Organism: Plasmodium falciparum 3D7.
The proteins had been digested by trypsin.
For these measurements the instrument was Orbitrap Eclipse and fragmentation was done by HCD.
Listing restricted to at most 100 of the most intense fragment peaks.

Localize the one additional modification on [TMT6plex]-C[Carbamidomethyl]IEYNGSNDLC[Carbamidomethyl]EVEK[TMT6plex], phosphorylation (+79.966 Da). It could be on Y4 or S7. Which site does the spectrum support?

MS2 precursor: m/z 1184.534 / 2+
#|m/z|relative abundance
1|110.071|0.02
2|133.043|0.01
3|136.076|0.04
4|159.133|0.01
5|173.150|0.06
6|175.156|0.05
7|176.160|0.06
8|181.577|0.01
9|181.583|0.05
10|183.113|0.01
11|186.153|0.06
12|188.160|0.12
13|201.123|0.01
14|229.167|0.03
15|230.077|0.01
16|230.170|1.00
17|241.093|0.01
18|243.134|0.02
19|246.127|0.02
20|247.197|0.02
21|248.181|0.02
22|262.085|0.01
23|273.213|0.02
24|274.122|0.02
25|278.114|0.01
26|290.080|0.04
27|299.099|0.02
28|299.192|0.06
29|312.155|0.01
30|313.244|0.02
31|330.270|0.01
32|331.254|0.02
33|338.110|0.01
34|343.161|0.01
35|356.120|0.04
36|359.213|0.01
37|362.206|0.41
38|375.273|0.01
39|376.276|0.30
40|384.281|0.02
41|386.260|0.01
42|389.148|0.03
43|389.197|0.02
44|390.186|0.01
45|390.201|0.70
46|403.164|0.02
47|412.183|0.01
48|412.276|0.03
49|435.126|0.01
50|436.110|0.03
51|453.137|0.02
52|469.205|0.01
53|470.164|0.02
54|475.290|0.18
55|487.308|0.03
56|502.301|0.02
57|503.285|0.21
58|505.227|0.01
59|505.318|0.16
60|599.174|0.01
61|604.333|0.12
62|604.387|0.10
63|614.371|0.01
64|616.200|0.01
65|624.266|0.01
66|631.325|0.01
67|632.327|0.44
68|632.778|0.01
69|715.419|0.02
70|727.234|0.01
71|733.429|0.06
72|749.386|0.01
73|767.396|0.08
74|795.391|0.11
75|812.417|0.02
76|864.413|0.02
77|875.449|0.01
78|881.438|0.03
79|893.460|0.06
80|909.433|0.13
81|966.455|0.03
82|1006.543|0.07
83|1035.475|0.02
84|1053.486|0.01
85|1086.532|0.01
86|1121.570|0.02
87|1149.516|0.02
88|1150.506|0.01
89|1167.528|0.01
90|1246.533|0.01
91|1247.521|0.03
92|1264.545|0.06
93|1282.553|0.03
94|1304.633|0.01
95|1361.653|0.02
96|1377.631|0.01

The residue carrying it is S7: [TMT6plex]-C[Carbamidomethyl]IEYNGS[Phospho]NDLC[Carbamidomethyl]EVEK[TMT6plex]. The modification must be on S7, not on Y4, to fit b4 at 795.391, b5 at 909.433 and b6 at 966.455.

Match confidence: 99%
Peak annotations: 133.043 (imm(C(cam))), 136.076 (imm(Y)), 230.077 (internal-ND), 230.170 (whole tag), 243.134 (internal-IE), 246.127 (internal-LC[Carbamidomethyl]-28), 262.085 (internal-C[Carbamidomethyl]E-28), 274.122 (internal-LC[Carbamidomethyl]), 278.114 (internal-YN), 290.080 (internal-C[Carbamidomethyl]E), 343.161 (internal-NDL), 362.206 (a1), 376.276 (y1), 389.148 (internal-DLC[Carbamidomethyl]), 390.201 (b1), 403.164 (internal-LC[Carbamidomethyl]E), 475.290 (a2), 487.308 (y2-18), 503.285 (b2), 505.318 (y2), 604.333 (a3), 604.387 (y3), 632.327 (b3), 715.419 (y4-18), 733.429 (y4), 767.396 (a4), 795.391 (b4), 875.449 (y5-18), 881.438 (a5), 893.460 (y5), 909.433 (b5), 966.455 (b6), 1006.543 (y6), 1035.475 (b7-98), 1121.570 (y7), 1149.516 (b8-98), 1264.545 (b9-98), 1304.633 (y9-98), 1361.653 (y10-98), 1377.631 (b10-98)